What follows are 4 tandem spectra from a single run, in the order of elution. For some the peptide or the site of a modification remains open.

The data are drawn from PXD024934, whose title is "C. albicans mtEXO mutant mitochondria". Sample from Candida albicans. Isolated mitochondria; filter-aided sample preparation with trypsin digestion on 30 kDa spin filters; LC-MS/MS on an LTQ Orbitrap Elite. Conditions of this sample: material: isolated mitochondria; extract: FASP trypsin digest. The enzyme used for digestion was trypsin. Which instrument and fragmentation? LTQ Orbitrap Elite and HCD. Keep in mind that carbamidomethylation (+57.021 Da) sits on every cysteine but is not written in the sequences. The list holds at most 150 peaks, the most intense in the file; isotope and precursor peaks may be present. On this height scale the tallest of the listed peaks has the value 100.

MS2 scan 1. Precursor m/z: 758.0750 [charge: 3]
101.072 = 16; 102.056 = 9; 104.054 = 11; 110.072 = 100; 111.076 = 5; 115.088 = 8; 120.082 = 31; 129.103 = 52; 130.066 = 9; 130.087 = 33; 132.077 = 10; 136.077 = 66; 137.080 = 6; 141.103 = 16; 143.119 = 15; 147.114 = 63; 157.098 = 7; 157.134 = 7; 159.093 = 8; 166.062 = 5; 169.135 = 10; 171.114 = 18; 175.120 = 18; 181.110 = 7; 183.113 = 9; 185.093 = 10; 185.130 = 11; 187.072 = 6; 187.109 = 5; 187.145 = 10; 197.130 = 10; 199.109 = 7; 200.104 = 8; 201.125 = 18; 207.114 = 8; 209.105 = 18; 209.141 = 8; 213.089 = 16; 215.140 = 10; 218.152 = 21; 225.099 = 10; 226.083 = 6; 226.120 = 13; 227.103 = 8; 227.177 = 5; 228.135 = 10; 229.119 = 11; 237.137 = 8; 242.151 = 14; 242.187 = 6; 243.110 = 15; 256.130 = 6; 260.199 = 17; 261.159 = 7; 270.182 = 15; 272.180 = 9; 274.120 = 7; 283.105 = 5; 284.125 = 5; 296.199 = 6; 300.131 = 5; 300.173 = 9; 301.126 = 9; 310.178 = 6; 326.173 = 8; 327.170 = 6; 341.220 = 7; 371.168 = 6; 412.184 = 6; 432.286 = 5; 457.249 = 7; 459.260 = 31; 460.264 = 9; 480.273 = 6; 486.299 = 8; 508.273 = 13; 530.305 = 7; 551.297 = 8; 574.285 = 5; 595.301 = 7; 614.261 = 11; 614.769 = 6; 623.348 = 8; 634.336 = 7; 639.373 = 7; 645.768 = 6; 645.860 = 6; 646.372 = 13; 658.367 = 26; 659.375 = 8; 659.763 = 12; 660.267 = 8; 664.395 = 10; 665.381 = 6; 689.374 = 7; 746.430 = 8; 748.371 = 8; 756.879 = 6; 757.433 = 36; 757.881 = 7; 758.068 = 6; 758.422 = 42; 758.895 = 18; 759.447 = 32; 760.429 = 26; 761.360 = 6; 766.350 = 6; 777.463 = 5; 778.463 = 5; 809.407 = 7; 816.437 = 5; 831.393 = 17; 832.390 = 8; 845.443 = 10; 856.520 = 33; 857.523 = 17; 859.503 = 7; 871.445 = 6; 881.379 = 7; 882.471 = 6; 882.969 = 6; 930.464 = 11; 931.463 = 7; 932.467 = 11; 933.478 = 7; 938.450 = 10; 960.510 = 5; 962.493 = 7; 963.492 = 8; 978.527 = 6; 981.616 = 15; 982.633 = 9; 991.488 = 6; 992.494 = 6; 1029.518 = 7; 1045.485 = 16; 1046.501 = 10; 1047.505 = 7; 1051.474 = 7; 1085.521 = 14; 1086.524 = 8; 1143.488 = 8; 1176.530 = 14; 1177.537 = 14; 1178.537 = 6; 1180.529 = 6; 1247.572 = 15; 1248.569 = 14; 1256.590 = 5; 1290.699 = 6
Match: LWAHSWLSPEAHPDIVTIAK as its M+1 isotope
Confidence: very likely
Close rivals: nothing close
Protein's organism: Candida albicans
Labelled peaks:
| m/z | ion |
|---|---|
| 102.06 | imm. E |
| 110.07 | imm. H |
| 111.08 | imm. H M+1 |
| 129.10 | y1-H2O |
| 130.09 | y1-NH3 |
| 147.11 | y1 |
| 159.09 | imm. W |
| 201.13 | y2-NH3 |
| 218.15 | y2 |
| 272.18 | a2 |
| 300.17 | b2 |
| 326.17 | internal PDI |
| 432.29 | y4 |
| 480.27 | a4 |
| 508.27 | b4 |
| 595.30 | b5 |
| 634.34 | y17³⁺ |
| 639.37 | internal PDIVTI |
| 645.86 | y12²⁺ |
| 689.37 | y13²⁺ |
| 856.52 | y8 |
| 857.52 | y8 M+1 |
| 882.47 | y16²⁺ |
| 882.97 | y16²⁺ M+1 |
| 963.49 | b8-H2O |
| 1290.70 | y12 |

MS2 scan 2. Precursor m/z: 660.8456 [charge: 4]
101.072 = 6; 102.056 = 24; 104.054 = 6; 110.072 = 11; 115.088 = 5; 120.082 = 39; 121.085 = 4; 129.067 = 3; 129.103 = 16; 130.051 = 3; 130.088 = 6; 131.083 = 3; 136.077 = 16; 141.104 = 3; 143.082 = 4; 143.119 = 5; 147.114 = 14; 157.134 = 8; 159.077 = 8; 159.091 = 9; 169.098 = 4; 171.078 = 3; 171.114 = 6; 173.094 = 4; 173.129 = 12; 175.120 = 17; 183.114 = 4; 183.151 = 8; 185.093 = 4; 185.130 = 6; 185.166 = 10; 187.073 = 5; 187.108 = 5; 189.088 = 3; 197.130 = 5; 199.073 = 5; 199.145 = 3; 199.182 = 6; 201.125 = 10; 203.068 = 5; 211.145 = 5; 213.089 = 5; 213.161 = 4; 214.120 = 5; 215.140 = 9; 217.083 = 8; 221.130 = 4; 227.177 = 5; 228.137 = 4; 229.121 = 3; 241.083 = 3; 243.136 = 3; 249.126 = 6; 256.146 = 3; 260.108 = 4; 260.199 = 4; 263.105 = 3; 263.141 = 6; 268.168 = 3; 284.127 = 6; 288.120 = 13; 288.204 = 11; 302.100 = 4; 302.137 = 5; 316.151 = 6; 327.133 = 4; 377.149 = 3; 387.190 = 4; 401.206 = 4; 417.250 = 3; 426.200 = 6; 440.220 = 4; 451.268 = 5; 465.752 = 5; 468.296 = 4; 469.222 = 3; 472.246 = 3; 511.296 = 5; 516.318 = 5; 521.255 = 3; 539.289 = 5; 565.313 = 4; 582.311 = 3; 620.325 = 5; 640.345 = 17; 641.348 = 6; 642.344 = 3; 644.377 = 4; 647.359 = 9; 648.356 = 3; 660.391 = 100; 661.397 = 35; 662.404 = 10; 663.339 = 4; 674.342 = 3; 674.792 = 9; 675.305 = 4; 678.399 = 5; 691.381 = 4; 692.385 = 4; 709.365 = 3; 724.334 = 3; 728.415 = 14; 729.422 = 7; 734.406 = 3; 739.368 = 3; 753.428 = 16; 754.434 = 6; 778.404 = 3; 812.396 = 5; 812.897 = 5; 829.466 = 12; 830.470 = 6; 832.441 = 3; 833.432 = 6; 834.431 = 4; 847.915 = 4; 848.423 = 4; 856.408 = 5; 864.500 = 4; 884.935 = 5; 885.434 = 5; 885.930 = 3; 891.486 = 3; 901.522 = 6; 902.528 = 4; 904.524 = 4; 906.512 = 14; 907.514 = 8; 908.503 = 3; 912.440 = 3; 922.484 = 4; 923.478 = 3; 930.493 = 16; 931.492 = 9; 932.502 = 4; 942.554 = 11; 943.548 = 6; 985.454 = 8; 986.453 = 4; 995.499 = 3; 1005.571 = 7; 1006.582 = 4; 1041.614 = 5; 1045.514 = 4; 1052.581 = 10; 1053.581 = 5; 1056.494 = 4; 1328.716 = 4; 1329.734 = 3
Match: IPDNVTSEEAAAITDAVLTPYHAIK as its M+1 isotope
Confidence: near certain
Close rivals: nothing close
Protein's organism: Candida albicans
Labelled peaks:
| m/z | ion |
|---|---|
| 102.06 | imm. E |
| 110.07 | imm. H |
| 129.10 | y1-H2O |
| 130.09 | y1-NH3 |
| 136.08 | imm. Y |
| 147.11 | y1 |
| 183.15 | a2 |
| 211.15 | b2 |
| 214.12 | internal AAA |
| 260.20 | y2 |
| 288.12 | internal TDA |
| 327.13 | internal PDN |
| 387.19 | internal TDAV |
| 401.21 | internal AITD |
| 426.20 | internal PDNV |
| 440.22 | b4 |
| 451.27 | y4-NH3 |
| 468.30 | y4 |
| 469.22 | internal PYHA |
| 539.29 | b5 |
| 582.31 | internal PYHAI |
| 709.37 | b7-H2O |
| 728.42 | y6 |
| 729.42 | y6 M+1 |
| 829.47 | y7 |
| 830.47 | y7 M+1 |
| 856.41 | b8 |
| 942.55 | y8 |
| 985.45 | b9 |
| 986.45 | b9 M+1 |
| 1041.61 | y9 |
| 1056.49 | b10 |
| 1328.72 | y12 |

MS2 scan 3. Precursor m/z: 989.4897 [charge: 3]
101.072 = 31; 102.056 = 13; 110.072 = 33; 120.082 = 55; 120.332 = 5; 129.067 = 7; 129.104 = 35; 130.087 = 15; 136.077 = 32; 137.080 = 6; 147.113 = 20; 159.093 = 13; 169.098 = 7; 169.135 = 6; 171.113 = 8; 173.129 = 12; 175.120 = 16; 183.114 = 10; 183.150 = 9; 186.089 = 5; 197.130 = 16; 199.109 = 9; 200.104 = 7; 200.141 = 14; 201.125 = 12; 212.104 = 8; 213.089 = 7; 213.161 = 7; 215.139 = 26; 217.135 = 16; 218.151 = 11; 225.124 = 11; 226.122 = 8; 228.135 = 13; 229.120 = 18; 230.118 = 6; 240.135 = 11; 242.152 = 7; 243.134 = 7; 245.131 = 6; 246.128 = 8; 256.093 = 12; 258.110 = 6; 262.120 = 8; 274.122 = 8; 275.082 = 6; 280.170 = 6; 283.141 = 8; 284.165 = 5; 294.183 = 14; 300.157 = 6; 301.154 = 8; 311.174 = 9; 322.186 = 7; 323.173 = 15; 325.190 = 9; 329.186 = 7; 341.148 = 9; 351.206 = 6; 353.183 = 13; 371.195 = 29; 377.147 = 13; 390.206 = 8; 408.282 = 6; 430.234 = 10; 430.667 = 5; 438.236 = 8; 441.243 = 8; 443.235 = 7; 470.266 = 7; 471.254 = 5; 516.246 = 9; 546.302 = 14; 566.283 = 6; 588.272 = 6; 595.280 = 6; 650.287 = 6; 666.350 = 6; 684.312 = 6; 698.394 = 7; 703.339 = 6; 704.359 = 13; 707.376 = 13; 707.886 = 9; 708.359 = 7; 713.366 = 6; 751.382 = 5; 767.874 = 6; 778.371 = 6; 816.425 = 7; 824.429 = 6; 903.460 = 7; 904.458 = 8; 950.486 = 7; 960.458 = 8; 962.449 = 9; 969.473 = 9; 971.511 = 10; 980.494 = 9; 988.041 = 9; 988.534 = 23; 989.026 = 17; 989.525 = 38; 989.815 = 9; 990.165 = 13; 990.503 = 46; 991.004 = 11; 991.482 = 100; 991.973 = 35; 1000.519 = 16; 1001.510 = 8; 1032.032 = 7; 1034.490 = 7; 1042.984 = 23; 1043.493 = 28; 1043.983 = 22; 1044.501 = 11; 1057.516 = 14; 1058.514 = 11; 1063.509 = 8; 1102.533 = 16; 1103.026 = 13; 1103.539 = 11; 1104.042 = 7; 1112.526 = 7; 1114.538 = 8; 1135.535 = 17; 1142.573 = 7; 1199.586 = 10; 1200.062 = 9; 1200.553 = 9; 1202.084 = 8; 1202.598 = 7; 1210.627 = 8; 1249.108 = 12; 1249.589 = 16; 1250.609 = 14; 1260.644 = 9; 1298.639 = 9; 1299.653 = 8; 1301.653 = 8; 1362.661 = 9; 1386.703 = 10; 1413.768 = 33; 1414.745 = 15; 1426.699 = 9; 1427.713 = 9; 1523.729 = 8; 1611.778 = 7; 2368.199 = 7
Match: ELQVVEAIPNELDQSHVDFLETSGFK + a sodium ion in place of a proton (+21.982 Da) (site open)
Confidence: toss-up
Close rivals: nothing close
Labelled peaks:
| m/z | ion |
|---|---|
| 101.07 | imm. Q |
| 102.06 | a1 |
| 110.07 | imm. H |
| 120.08 | imm. F |
| 129.10 | y1-H2O |
| 130.09 | y1-NH3 |
| 147.11 | y1 |
| 215.14 | a2 |
| 225.12 | b2-H2O |
| 243.13 | b2 |
| 294.18 | y2 |
| 325.19 | internal IPN |
| 341.15 | internal PNE |
| 351.21 | y3 |
| 353.18 | b3-H2O |
| 371.20 | b3 |
| 390.21 | internal FLE |
| 438.24 | y4 |
| 470.27 | b4 |
| 703.34 | b6-NH3 |
| 904.46 | b8 |
| 1001.51 | b9 |
| 1142.57 | y10 |
| 1199.59 | y21²⁺ |
| 1249.11 | y22²⁺ |
| 1298.64 | y23²⁺ |
| 1362.66 | y24²⁺ |

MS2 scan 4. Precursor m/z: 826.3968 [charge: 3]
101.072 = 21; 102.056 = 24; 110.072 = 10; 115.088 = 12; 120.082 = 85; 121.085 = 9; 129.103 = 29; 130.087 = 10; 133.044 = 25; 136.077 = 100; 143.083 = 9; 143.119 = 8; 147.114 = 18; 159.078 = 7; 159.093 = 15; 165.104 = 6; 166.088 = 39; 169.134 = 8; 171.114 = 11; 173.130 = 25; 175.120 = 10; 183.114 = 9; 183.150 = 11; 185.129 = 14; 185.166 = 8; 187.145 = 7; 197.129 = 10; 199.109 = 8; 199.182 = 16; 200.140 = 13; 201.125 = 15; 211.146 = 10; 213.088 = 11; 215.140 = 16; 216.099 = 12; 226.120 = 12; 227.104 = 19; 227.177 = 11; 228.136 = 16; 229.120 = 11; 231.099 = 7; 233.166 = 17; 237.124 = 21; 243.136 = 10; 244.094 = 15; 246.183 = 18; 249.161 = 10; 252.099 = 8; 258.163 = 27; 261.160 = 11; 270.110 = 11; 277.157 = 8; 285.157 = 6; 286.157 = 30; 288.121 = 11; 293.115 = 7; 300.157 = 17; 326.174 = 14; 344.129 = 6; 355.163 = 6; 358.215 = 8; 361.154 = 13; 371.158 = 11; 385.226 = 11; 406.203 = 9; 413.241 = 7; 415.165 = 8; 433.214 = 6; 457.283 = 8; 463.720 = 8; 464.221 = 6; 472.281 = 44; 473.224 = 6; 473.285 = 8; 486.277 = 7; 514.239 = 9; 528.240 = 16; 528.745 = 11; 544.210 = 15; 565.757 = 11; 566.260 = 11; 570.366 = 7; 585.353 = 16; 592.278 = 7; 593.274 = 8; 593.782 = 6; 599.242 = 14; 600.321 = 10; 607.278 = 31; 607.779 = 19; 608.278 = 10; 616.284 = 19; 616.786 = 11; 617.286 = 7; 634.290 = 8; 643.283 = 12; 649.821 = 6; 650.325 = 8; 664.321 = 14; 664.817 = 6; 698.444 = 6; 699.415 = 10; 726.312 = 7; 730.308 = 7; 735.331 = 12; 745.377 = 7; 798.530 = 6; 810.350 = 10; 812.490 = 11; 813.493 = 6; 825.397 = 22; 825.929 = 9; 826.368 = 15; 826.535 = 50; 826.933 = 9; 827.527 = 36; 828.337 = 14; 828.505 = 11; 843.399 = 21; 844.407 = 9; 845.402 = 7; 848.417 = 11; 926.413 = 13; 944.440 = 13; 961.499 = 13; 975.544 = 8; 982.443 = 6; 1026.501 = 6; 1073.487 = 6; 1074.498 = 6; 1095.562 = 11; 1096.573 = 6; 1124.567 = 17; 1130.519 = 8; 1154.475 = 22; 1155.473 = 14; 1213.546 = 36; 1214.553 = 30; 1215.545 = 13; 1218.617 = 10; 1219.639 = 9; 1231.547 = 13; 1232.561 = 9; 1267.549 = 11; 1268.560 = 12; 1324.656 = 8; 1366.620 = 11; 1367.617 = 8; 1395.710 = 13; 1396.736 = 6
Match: LNPFQSGGYTSDLMKQFHDYK as its M+1 isotope
Confidence: toss-up
Close rivals: nothing close
Labelled peaks:
| m/z | ion |
|---|---|
| 101.07 | imm. Q |
| 110.07 | imm. H |
| 120.08 | imm. F |
| 121.09 | imm. F M+1 |
| 129.10 | y1-H2O |
| 130.09 | y1-NH3 |
| 136.08 | imm. Y |
| 147.11 | y1 |
| 200.14 | a2 |
| 228.14 | b2 |
| 600.32 | b5 |
| 1026.50 | b18²⁺ |
| 1267.55 | b12 |
| 1268.56 | b12 M+1 |
| 1324.66 | y10 |